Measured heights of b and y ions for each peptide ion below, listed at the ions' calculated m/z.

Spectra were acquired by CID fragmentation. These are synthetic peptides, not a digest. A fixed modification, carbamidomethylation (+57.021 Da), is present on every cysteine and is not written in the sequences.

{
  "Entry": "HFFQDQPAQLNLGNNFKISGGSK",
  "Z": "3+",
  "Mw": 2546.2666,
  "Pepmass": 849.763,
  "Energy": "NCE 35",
  "masses": [274.656, 285.135, 291.166, 338.148, 338.703, 348.188, 402.177, 412.237, 432.203, 435.220, 450.704, 469.259, 486.222, 526.280, 548.304, 550.251, 554.791, 560.262, 606.793, 611.333, 663.815, 668.354, 675.289, 676.399, 720.357, 724.896, 788.926, 803.347, 805.889, 823.467, 824.444, 862.911, 872.971, 900.400, 937.000, 937.510, 971.437, 994.513, 1000.492, 1051.553, 1057.034, 1058.543, 1099.496, 1100.550, 1108.575, 1129.061, 1132.077, 1157.572, 1201.088, 1205.611, 1212.580, 1221.659, 1326.623, 1335.702, 1439.707, 1448.786, 1496.728, 1576.844, 1647.881, 1724.814, 1744.934, 1872.993],
  "heights": [35, 1353, 75, 11, 11, 232, 111, 72, 276, 994, 300, 191, 239, 248, 782, 265, 453, 466, 553, 460, 341, 630, 1868, 1241, 1486, 492, 574, 3052, 772, 861, 920, 101, 2922, 106, 1120, 1997, 896, 1511, 122, 1016, 336, 1689, 1039, 853, 2307, 142, 10000, 162, 216, 2661, 584, 585, 327, 927, 356, 380, 92, 45, 53, 84, 121, 13],
  "ion": ["y6²⁺", "b2", "y3", "b5²⁺", "y7²⁺", "y4", "b6²⁺", "y8²⁺", "b3", "y5", "b7²⁺", "y9²⁺", "b8²⁺", "y10²⁺", "y6", "b9²⁺", "y11²⁺", "b4", "b10²⁺", "y12²⁺", "b11²⁺", "y13²⁺", "b5", "y7", "b12²⁺", "y14²⁺", "y15²⁺", "b6", "b14²⁺", "y8", "y16²⁺", "b15²⁺", "y17²⁺", "b7", "y18²⁺", "y9", "b8", "y19²⁺", "b17²⁺", "y10", "b18²⁺", "y20²⁺", "b9", "b19²⁺", "y11", "b20²⁺", "y21²⁺", "b21²⁺", "b22²⁺", "y22²⁺", "b10", "y12", "b11", "y13", "b12", "y14", "b13", "y15", "y16", "b15", "y17", "y18"]
}

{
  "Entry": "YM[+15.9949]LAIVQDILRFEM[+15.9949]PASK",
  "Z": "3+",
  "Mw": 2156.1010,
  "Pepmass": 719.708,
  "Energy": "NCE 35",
  "masses": [234.145, 275.139, 305.182, 311.106, 402.235, 413.194, 424.190, 491.245, 495.227, 547.787, 549.270, 604.329, 608.311, 661.842, 666.871, 678.313, 707.380, 725.872, 740.405, 775.406, 804.926, 825.381, 831.948, 835.438, 867.466, 878.444, 924.008, 926.970, 950.465, 981.482, 997.526, 1006.005, 1063.549, 1094.566, 1176.633, 1207.650, 1322.677, 1332.734, 1549.804],
  "heights": [31, 34, 14, 1177, 206, 37, 753, 195, 546, 99, 221, 456, 488, 363, 206, 159, 257, 45, 45, 3247, 86, 151, 3752, 464, 4697, 85, 10000, 104, 164, 99, 397, 74, 18, 67, 102, 44, 19, 17, 3],
  "ion": ["y2", "y5²⁺", "y3", "b2", "y4", "y7²⁺", "b3", "y8²⁺", "b4", "y9²⁺", "y5", "y10²⁺", "b5", "y11²⁺", "b11²⁺", "y6", "b6", "y12²⁺", "b12²⁺", "y13²⁺", "b13²⁺", "y7", "y14²⁺", "b7", "y15²⁺", "b14²⁺", "y16²⁺", "b15²⁺", "b8", "y8", "y17²⁺", "b17²⁺", "b9", "y9", "b10", "y10", "y11", "b11", "y13"]
}

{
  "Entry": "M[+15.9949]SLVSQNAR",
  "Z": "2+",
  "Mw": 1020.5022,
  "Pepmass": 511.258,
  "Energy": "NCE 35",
  "masses": [175.119, 235.075, 246.156, 288.148, 348.159, 360.199, 437.741, 447.227, 488.258, 534.259, 575.290, 662.318, 674.358, 776.361, 787.442, 847.398, 874.474],
  "heights": [448, 3313, 495, 210, 5020, 1433, 218, 5068, 2478, 461, 10000, 370, 9175, 210, 2515, 481, 973],
  "ion": ["y1", "b2", "y2", "y5²⁺", "b3", "y3", "y8²⁺", "b4", "y4", "b5", "y5", "b6", "y6", "b7", "y7", "b8", "y8"]
}

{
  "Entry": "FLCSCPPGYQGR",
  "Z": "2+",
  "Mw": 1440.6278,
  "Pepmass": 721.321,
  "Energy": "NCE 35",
  "masses": [232.140, 261.160, 339.172, 360.199, 387.698, 421.190, 467.714, 508.222, 511.230, 523.262, 580.284, 591.245, 647.787, 668.253, 677.337, 765.306, 774.389, 862.359, 919.380, 934.420, 1021.452, 1082.443, 1181.483, 1210.502, 1267.523, 1294.567],
  "heights": [133, 169, 16, 349, 98, 866, 130, 295, 48, 198, 364, 3210, 148, 3459, 1090, 211, 10000, 96, 181, 958, 1478, 436, 565, 317, 112, 57],
  "ion": ["y2", "b2", "y6²⁺", "y3", "y7²⁺", "b3", "y8²⁺", "b4", "y9²⁺", "y4", "y5", "y10²⁺", "y11²⁺", "b5", "y6", "b6", "y7", "b7", "b8", "y8", "y9", "b9", "y10", "b10", "b11", "y11"]
}

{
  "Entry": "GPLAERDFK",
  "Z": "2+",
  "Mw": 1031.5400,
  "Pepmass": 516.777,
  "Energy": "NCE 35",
  "masses": [147.113, 155.081, 268.166, 283.158, 294.181, 339.203, 347.680, 370.190, 383.198, 409.208, 439.740, 443.725, 468.245, 488.267, 565.309, 624.346, 694.352, 739.373, 765.389, 878.473, 886.442],
  "heights": [72, 90, 175, 5, 4912, 58, 19, 22, 47, 85, 220, 98, 234, 392, 542, 98, 480, 10000, 951, 353, 715],
  "ion": ["y1", "b2", "b3", "y4²⁺", "y2", "b4", "y5²⁺", "b7²⁺", "y6²⁺", "y3", "y7²⁺", "b8²⁺", "b5", "y8²⁺", "y4", "b6", "y5", "b7", "y6", "y7", "b8"]
}

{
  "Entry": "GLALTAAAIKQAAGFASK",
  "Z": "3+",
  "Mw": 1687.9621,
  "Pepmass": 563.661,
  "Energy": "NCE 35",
  "masses": [171.113, 226.629, 234.145, 242.150, 255.140, 290.658, 305.182, 326.177, 355.234, 390.206, 452.250, 454.253, 455.790, 509.272, 510.795, 519.819, 527.319, 546.314, 555.338, 580.309, 581.833, 590.856, 598.356, 617.351, 619.367, 651.346, 667.875, 669.393, 692.901, 724.417, 728.420, 759.936, 771.936, 779.405, 782.477, 816.478, 907.500, 910.572, 1038.631, 1109.668],
  "heights": [552, 15, 71, 1020, 7, 9, 64, 98, 718, 242, 184, 583, 1893, 1636, 687, 1466, 482, 1229, 1909, 1787, 1279, 1481, 250, 1964, 195, 941, 5815, 525, 133, 4617, 196, 10000, 151, 1738, 842, 37, 33, 306, 122, 11],
  "ion": ["b2", "y4²⁺", "y2", "b3", "y5²⁺", "y6²⁺", "y3", "y7²⁺", "b4", "y8²⁺", "y4", "y9²⁺", "b10²⁺", "y5", "y10²⁺", "b11²⁺", "b6", "y11²⁺", "b12²⁺", "y6", "y12²⁺", "b13²⁺", "b7", "y13²⁺", "b14²⁺", "y7", "y14²⁺", "b8", "b15²⁺", "y15²⁺", "b16²⁺", "y16²⁺", "b17²⁺", "y8", "b9", "y17²⁺", "y9", "b10", "b11", "b12"]
}

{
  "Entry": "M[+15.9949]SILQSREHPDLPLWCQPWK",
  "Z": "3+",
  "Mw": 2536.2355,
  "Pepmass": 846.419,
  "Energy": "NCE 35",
  "masses": [333.192, 348.159, 359.671, 430.245, 461.243, 481.242, 509.252, 549.772, 557.779, 589.301, 598.298, 614.321, 655.812, 671.834, 676.333, 712.354, 718.334, 720.361, 760.880, 788.890, 817.422, 832.435, 904.413, 931.462, 961.477, 974.978, 990.477, 1017.497, 1039.007, 1095.549, 1098.536, 1114.550, 1152.091, 1196.072, 1227.634, 1310.616, 1342.661, 1423.700, 1439.714, 1520.753],
  "heights": [164, 1567, 460, 2136, 670, 338, 430, 2720, 2349, 284, 957, 1222, 5156, 504, 706, 5596, 2661, 4504, 3247, 1477, 3193, 2563, 2502, 734, 931, 1215, 629, 1140, 1328, 4319, 6484, 10000, 893, 1654, 2585, 332, 354, 743, 1803, 173],
  "ion": ["y2", "b3", "y5²⁺", "y3", "b4", "b8²⁺", "y7²⁺", "b9²⁺", "y8²⁺", "b5", "b10²⁺", "y9²⁺", "b11²⁺", "y10²⁺", "b6", "b12²⁺", "y5", "y11²⁺", "b13²⁺", "y12²⁺", "b14²⁺", "b7", "y6", "y14²⁺", "b8", "y15²⁺", "b16²⁺", "y7", "y16²⁺", "y17²⁺", "b9", "y8", "y18²⁺", "b19²⁺", "y9", "b11", "y10", "b12", "y11", "b13"]
}

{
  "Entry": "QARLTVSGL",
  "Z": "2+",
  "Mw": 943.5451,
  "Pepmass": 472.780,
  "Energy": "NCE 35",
  "masses": [132.102, 189.123, 200.103, 235.148, 276.155, 335.206, 356.204, 373.232, 375.224, 378.722, 407.233, 408.751, 476.271, 570.336, 589.356, 669.404, 745.457, 756.436, 813.458, 816.494],
  "heights": [8, 3943, 191, 145, 7559, 242, 972, 57, 2021, 2839, 4243, 55, 34, 2080, 480, 10000, 807, 4153, 2328, 221],
  "ion": ["y1", "y2", "b2", "b4²⁺", "y3", "b6²⁺", "b3", "y7²⁺", "y4", "b7²⁺", "b8²⁺", "y8²⁺", "y5", "b5", "y6", "b6", "y7", "b7", "b8", "y8"]
}

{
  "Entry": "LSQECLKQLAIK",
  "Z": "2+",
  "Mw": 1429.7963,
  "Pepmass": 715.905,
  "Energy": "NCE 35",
  "masses": [201.123, 260.197, 329.182, 331.234, 407.281, 430.221, 444.318, 458.225, 487.297, 494.250, 550.792, 551.818, 572.377, 586.311, 615.847, 618.255, 659.363, 700.472, 731.339, 813.556, 859.434, 973.586, 987.493, 1100.577, 1102.629, 1171.614, 1230.688, 1284.698, 1317.719],
  "heights": [9, 1729, 259, 2070, 253, 231, 2351, 992, 1156, 452, 948, 1364, 4841, 1686, 5483, 1481, 10000, 4871, 1638, 3193, 1388, 6440, 2346, 2715, 4709, 6626, 579, 5532, 115],
  "ion": ["b2", "y2", "b3", "y3", "y7²⁺", "b7²⁺", "y4", "b4", "y8²⁺", "b8²⁺", "b9²⁺", "y9²⁺", "y5", "b10²⁺", "y10²⁺", "b5", "y11²⁺", "y6", "b6", "y7", "b7", "y8", "b8", "b9", "y9", "b10", "y10", "b11", "y11"]
}

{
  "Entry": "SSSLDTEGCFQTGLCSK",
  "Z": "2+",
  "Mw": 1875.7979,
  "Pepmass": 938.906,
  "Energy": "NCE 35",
  "masses": [375.187, 394.175, 490.214, 507.260, 550.747, 564.281, 579.258, 591.262, 643.779, 665.329, 694.303, 720.305, 751.816, 777.326, 793.387, 808.358, 851.874, 895.390, 1084.425, 1100.486, 1157.508, 1212.484, 1286.550, 1313.531, 1370.553, 1387.598, 1483.637, 1502.625, 1615.709, 1643.668, 1702.741, 1730.700, 1789.773],
  "heights": [144, 2476, 853, 501, 37, 3320, 100, 468, 205, 5034, 289, 1077, 396, 353, 2377, 948, 1998, 409, 949, 2042, 10000, 1877, 2920, 1335, 535, 3762, 1611, 2179, 66, 770, 89, 435, 12],
  "ion": ["b4", "y3", "b5", "y4", "y9²⁺", "y5", "y10²⁺", "b6", "y11²⁺", "y6", "y12²⁺", "b7", "y13²⁺", "b8", "y7", "y14²⁺", "y15²⁺", "y16²⁺", "b10", "y9", "y10", "b11", "y11", "b12", "b13", "y12", "b14", "y13", "y14", "b15", "y15", "b16", "y16"]
}

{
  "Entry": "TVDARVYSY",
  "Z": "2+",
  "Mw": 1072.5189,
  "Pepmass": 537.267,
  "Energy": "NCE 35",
  "masses": [182.081, 201.123, 269.113, 316.150, 387.187, 403.214, 432.177, 446.730, 486.743, 531.245, 543.289, 642.357, 687.346, 758.383, 805.420, 873.410, 892.452, 972.479],
  "heights": [1179, 2085, 2883, 357, 137, 45, 897, 512, 179, 19, 234, 1210, 353, 595, 4675, 10000, 2939, 38],
  "ion": ["y1", "b2", "y2", "b3", "b4", "b7²⁺", "y3", "b8²⁺", "y8²⁺", "y4", "b5", "b6", "y5", "y6", "b7", "y7", "b8", "y8"]
}

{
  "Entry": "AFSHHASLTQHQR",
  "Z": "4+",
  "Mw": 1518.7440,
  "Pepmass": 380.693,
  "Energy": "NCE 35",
  "masses": [152.092, 175.119, 194.092, 219.113, 220.622, 222.106, 261.480, 284.651, 290.491, 290.635, 303.178, 306.145, 314.170, 318.159, 326.154, 335.175, 359.856, 360.846, 369.670, 391.717, 405.543, 406.532, 434.553, 440.236, 443.204, 449.218, 470.752, 476.735, 483.576, 539.281, 540.765, 568.295, 580.263, 607.810, 651.300, 651.327, 669.343, 738.332, 782.427, 851.416, 869.459, 940.496],
  "heights": [3, 24, 3, 478, 119, 2, 11, 25, 98, 98, 204, 35, 108, 1, 143, 91, 307, 44, 51, 117, 573, 110, 10000, 195, 30, 32, 495, 64, 2800, 1024, 176, 58, 42, 41, 6, 6, 25, 2, 8, 7, 13, 3],
  "ion": ["y2²⁺", "y1", "b5³⁺", "b2", "y3²⁺", "b4²⁺", "y6³⁺", "y4²⁺", "y7³⁺", "b5²⁺", "y2", "b3", "y8³⁺", "b9³⁺", "b6²⁺", "y5²⁺", "y9³⁺", "b10³⁺", "b7²⁺", "y6²⁺", "y10³⁺", "b11³⁺", "y11³⁺", "y3", "b4", "b12³⁺", "y8²⁺", "b9²⁺", "y12³⁺", "y9²⁺", "b10²⁺", "y4", "b5", "y10²⁺", "b6", "y11²⁺", "y5", "b7", "y6", "b8", "y7", "y8"]
}

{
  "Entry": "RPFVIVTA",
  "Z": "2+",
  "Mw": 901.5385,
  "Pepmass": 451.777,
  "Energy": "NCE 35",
  "masses": [191.103, 254.161, 290.171, 307.195, 356.729, 401.230, 403.255, 407.253, 500.298, 502.324, 613.382, 649.392, 712.450, 746.445, 813.498],
  "heights": [2812, 227, 590, 52, 1175, 48, 376, 10000, 759, 39, 1497, 107, 6167, 4, 657],
  "ion": ["y2", "b2", "y3", "b5²⁺", "b6²⁺", "b3", "y4", "b7²⁺", "b4", "y5", "b5", "y6", "b6", "y7", "b7"]
}